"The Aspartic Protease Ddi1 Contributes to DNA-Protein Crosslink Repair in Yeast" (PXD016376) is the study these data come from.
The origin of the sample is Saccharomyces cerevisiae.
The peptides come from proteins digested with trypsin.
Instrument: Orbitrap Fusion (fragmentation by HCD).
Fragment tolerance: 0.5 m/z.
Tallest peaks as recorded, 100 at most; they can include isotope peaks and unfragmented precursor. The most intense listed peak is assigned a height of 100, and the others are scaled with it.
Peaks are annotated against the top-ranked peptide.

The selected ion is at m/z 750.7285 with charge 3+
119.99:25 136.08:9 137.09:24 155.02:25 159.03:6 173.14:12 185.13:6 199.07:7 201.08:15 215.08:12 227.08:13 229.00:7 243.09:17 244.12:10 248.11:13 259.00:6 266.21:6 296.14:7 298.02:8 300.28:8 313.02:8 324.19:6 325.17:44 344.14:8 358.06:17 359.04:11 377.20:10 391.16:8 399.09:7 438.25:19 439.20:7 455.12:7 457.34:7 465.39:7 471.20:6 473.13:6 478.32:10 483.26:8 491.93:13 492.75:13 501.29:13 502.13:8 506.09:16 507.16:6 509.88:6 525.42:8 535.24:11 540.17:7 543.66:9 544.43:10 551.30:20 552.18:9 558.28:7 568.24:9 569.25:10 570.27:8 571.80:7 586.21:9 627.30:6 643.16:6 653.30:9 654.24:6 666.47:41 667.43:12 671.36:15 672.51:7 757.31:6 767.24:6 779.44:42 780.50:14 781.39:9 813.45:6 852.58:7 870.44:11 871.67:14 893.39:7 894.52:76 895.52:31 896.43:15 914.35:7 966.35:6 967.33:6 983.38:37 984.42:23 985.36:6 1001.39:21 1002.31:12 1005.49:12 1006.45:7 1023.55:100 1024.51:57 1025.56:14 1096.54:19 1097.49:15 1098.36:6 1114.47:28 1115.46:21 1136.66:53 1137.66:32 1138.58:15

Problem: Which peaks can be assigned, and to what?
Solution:
119.99,F immonium
137.09,y1-H2O
155.02,y1
248.11,b2-H2O
266.21,b2
325.17,y3
377.20,b3-H2O
438.25,y4
439.20,y4 iso1
501.29,b8²⁺
551.30,y5
552.18,y5 iso1
569.25,y10²⁺
653.30,b5-H2O
666.47,y6
667.43,y6 iso1
671.36,b5
672.51,b5 iso1
779.44,y7
780.50,y7 iso1
894.52,y8
895.52,y8 iso1
914.35,b7
1001.39,b8
1002.31,b8 iso1
1005.49,y9-H2O
1006.45,y9-H2O iso1
1023.55,y9
1024.51,y9 iso1
1114.47,b9
1115.46,b9 iso1
1136.66,y10
1137.66,y10 iso1

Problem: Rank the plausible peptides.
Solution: EK[+8.0142]EEFQDSILEDLDLLGIK[+8.0142]
ID confidence: 0.99